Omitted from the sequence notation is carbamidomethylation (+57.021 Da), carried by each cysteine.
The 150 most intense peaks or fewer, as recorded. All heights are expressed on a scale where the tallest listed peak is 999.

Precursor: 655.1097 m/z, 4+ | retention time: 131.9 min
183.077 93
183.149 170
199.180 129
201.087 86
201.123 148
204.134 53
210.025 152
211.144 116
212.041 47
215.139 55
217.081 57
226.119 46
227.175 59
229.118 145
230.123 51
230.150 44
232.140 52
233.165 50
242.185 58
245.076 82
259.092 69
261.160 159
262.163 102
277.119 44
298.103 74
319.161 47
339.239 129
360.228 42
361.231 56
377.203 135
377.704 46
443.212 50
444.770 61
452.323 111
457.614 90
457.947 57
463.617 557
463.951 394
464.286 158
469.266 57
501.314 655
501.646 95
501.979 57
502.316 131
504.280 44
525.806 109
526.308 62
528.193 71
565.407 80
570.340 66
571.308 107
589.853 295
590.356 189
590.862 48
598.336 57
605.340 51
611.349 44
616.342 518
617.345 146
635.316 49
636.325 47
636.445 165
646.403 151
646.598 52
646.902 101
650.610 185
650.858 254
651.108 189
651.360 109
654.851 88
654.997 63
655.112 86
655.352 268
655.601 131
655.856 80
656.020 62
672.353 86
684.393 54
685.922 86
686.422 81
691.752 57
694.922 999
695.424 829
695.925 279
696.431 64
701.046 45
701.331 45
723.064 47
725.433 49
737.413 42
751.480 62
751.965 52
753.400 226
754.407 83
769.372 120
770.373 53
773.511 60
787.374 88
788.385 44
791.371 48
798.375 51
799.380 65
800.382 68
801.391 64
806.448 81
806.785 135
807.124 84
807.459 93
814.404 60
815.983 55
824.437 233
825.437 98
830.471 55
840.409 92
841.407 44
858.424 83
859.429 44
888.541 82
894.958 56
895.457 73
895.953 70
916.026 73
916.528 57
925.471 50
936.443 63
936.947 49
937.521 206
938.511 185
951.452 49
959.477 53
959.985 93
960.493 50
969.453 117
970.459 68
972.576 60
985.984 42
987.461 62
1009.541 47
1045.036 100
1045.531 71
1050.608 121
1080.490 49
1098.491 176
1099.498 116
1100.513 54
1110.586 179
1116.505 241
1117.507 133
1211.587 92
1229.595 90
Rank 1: EADETKLAEEIPLKILAHN(deam)GLVGR
ID confidence: very strong
Modified residues: deamidation on N19 | Formula: C115H193N31O38 | Theoretical neutral mass: 2616.4123 Da | Matched intensity: 66% | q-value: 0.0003 | From protein: Insulin-like growth factor 2 mRNA-binding protein 2 (IGF2BP2, Q9Y6M1) | Species: Homo sapiens | Order not shown by the fragments: E1-A2, D3-K6, P12-L13, G20-V22, G23-R24
Fragment assignments: 183.077 b2-H2O, 183.149 internal-IP-CO, 199.180 internal-IL-CO, 201.087 b2, 211.144 internal-IP, 217.081 internal-DE-CO, 227.175 internal-IL, 230.150 internal-TK, 232.140 y2, 242.185 internal-KL, 245.076 internal-DE, 259.092 internal-EE, 298.103 b3-H2O, 339.239 internal-PLK, 377.203 y7 2+, 377.704 y7 2+ isotope, 443.212 internal-LAEE, 452.323 internal-IPLK, 463.617 y13 3+, 463.951 y13 3+ isotope, 464.286 y13 3+ 2nd isotope, 469.266 y9 2+, 501.314 y5, 502.316 y5 isotope, 525.806 y10 2+, 526.308 y10 2+ isotope, 528.193 b5-H2O, 565.407 internal-PLKIL, 589.853 y11 2+, 590.356 y11 2+ isotope, 590.862 y11 2+ 2nd isotope, 616.342 y6, 617.345 y6 isotope, 636.445 internal-PLKILA, 650.610 precursor-H2O 4+, 650.858 precursor-NH3 4+, 651.108 precursor-NH3 4+ isotope, 651.360 precursor-NH3 4+ 2nd isotope, 655.112 precursor 4+, 694.922 y13 2+, 695.424 y13 2+ isotope, 695.925 y13 2+ 2nd isotope, 696.431 y13 2+ 3rd isotope, 753.400 y7, 754.407 y7 isotope, 769.372 b7-H2O, 770.373 b7-H2O isotope, 806.448 y22 3+, 806.785 y22 3+ isotope, 807.124 y22 3+ 2nd isotope, 807.459 y22 3+ 3rd isotope, 815.983 y15 2+, 824.437 y8, 825.437 y8 isotope, 840.409 b8-H2O, 841.407 b8-H2O isotope, 858.424 b8, 859.429 b8 isotope, 916.026 y17 2+, 916.528 y17 2+ isotope, 937.521 y9, 969.453 b9-H2O, 970.459 b9-H2O isotope, 972.576 y18 2+, 987.461 b9, 1050.608 y10, 1098.491 b10-H2O, 1099.498 b10-H2O isotope, 1116.505 b10, 1117.507 b10 isotope, 1211.587 b11-H2O, 1229.595 b11

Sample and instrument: Organisms in this study: Homo sapiens and Mus musculus. Proteolysis: trypsin. Acquisition was done on Q Exactive.